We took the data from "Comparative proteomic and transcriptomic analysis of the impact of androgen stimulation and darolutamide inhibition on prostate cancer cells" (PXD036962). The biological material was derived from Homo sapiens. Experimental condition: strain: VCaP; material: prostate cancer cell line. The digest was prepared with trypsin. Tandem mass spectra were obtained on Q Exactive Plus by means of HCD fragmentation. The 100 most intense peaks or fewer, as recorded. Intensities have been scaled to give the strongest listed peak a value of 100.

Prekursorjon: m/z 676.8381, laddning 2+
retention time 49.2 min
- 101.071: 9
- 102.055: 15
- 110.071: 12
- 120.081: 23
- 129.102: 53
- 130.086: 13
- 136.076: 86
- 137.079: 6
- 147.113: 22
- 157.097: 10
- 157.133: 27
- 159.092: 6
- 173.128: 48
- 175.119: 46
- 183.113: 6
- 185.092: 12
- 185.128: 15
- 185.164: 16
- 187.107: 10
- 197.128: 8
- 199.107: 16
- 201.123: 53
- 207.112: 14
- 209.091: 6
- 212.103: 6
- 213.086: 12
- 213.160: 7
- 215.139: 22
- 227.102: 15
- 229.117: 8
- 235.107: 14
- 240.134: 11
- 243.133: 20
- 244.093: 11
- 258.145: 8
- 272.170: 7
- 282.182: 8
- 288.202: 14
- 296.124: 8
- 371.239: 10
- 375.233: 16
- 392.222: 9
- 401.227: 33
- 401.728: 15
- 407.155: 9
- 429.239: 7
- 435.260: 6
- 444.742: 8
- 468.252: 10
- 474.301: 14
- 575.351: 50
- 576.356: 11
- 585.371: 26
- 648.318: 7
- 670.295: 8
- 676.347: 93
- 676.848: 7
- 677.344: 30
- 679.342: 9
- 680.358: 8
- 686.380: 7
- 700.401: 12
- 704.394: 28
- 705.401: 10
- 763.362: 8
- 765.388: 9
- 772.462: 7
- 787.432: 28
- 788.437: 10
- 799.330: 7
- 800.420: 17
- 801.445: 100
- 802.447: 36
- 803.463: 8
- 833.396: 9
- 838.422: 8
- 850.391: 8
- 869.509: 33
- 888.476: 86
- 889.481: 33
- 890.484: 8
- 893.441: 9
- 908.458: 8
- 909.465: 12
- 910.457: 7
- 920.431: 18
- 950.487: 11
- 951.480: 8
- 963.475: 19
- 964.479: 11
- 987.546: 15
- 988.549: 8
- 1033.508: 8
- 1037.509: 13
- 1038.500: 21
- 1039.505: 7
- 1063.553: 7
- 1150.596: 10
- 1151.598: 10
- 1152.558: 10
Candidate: LSDSYSN[Deamidated]TLPVR (confident)
PTMs: deamidation on N7
Molecular formula: C58H93N15O22
Monoisotopic mass: 1351.6620 Da
Mass error: -0.2 ppm
Matched intensity: 21%
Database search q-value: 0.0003
From protein: BAR/IMD domain-containing adapter protein 2 (BAIAP2, Q9UQB8)
Position in protein: 333-344
Organism: Homo sapiens
Observed mass: 1351.662 Da
Identified fragments:
Y immonium: 136.076
b2: 201.123
a2: 173.128
y1: 175.119
y7: 787.432
y5: 585.371
y9: 1037.509
y6: 700.401
y8: 950.487
y10: 1152.558
y3: 371.239
y7 M+1: 788.437
b2-18: 183.113
Y immonium M+1: 137.079